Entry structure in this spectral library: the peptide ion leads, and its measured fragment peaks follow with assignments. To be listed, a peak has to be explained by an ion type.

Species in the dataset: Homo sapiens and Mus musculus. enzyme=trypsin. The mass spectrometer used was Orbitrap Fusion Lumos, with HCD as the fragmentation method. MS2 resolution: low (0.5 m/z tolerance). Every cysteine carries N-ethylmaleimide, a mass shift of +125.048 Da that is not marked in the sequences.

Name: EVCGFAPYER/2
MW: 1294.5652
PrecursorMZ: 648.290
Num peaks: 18
120.06 23 imm F
175.16 21 y1
201.22 100 a2
229.12 16 b2
286.11 18 y2-H2O
439.23 19 b3-H2O
496.16 15 b4-H2O
547.31 13 y4-NH3
564.29 72 y4
565.26 28 y4 isotope
635.34 57 y5
636.29 24 y5 isotope
782.40 19 y6
783.38 13 y6 isotope
839.47 58 y7
840.49 37 y7 isotope
1067.49 56 y8
1068.55 43 y8 isotope
Assignment confidence: firm

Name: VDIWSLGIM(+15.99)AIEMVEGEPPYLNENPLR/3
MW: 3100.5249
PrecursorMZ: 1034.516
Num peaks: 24
159.10 10 imm W
175.16 7 y1
300.24 5 a3
499.30 7 y4
558.48 11 y9 2+
601.43 7 b5
606.89 77 y10 2+
628.48 6 y5
714.55 6 b6
742.37 10 y6
743.32 6 y6 isotope
855.51 8 y7
884.45 8 b8
1018.49 11 y8
1102.61 6 b10
1115.68 21 y9
1116.68 12 y9 isotope
1195.64 6 y10-NH3
1212.64 100 y10
1213.59 46 y10 isotope
1398.74 24 y12
1399.75 11 y12 isotope
1527.89 10 y13
1528.83 11 y13 isotope
Assignment confidence: good
Also possible: VDIWSLGIMAIEM(+15.99)VEGEPPYLNENPLR [speculative]

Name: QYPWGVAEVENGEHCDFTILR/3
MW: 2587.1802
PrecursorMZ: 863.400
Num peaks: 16
264.12 58 a2
649.33 10 y5
715.42 12 y11 2+
766.61 36 y19 3+
829.24 9 y13 2+
857.49 20 p-H2O 3+
893.80 12 y14 2+
929.63 31 y15 2+
992.43 22 y7
1007.76 100 y17 2+
1100.49 29 y18 2+
1129.57 34 y8
1149.30 54 y19 2+
1315.58 19 y10
1429.59 16 y11
1558.62 15 y12
Assignment confidence: firm

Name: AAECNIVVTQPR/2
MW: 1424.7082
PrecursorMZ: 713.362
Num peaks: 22
143.14 11 b2
175.13 5 y1
272.19 25 y2 or b3
341.21 9 y6-H2O 2+
400.24 7 y3
472.18 8 a4
501.30 32 y4
502.35 6 y4 isotope
600.34 45 y5
601.29 13 y5 isotope
614.20 9 b5
682.35 7 y6-NH3
699.41 100 y6
700.39 25 y6 isotope
704.62 9 p-H2O 2+
710.37 8 b6-NH3
727.37 7 b6
812.48 16 y7
813.47 8 y7 isotope
926.51 25 y8
927.51 8 y8 isotope
1154.60 16 y9 or b10
Assignment confidence: firm

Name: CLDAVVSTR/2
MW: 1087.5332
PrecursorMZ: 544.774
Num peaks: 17
175.14 14 y1
276.17 9 y2
314.17 38 a2
324.19 11 b2-H2O
342.08 19 b2
363.20 40 y3
457.21 30 b3
458.14 9 b3 isotope
462.27 86 y4
463.33 17 y4 isotope
528.25 24 b4
561.37 44 y5
562.34 12 y5 isotope
632.36 59 y6
633.43 19 y6 isotope
747.43 100 y7
748.35 40 y7 isotope
Assignment confidence: firm